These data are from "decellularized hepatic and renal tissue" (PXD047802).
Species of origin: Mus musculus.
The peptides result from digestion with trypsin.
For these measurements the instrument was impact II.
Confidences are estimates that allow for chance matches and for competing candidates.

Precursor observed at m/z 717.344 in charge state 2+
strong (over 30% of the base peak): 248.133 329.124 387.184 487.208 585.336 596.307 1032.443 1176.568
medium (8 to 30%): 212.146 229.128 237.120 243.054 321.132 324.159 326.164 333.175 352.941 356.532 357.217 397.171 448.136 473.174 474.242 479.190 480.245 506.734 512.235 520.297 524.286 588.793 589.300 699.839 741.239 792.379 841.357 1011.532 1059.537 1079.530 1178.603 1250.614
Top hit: EQPLDEELKDAF
Probability: 75%
Runners-up: -
Precursor neutral mass: 1432.673 Da
Identified fragments: y_2 237.120, y_4 480.245, y_10++ 588.793, y_10++ iso1 589.300, b_7 841.357, y_9 1079.530, y_10 1176.568, b_11-H2O 1250.614